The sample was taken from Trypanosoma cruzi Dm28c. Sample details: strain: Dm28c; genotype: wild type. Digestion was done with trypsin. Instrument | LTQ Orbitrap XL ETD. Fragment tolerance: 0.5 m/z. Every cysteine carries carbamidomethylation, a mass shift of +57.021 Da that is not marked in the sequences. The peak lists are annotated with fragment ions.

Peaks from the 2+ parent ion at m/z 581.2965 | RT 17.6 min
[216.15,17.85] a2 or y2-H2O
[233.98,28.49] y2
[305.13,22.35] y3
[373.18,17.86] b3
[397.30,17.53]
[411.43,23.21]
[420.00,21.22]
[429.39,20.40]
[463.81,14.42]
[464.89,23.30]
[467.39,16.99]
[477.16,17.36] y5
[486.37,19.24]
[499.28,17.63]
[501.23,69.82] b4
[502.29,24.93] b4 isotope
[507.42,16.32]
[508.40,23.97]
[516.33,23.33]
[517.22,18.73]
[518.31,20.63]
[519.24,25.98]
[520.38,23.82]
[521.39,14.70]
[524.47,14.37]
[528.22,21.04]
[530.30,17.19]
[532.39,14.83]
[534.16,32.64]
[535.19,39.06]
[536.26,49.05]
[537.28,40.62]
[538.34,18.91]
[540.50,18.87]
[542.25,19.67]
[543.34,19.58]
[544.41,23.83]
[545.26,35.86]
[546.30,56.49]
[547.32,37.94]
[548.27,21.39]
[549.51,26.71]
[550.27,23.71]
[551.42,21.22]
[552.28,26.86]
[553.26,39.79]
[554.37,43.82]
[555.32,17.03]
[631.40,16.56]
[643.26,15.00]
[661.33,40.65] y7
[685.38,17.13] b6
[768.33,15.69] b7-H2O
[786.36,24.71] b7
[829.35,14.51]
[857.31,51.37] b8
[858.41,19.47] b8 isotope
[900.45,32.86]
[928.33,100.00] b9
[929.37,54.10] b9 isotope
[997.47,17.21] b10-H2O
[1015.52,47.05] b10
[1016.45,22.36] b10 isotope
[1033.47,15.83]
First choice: SREQPSTAASK (near certain, 99%)
Mods: none; Chemical formula: C46H80N16O19; Calculated monoisotopic mass: 1160.5786 Da; Precursor mass error: -0.1 ppm; Share of listed intensity explained: 35%; Bonds covered: 7 of 10; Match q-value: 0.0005; Protein match: Uncharacterized protein (TCDM_04668, V5BG30); Protein positions: 176-186; Observed mass: 1160.578 Da; Order taken from the database: S1-E3, P5-S6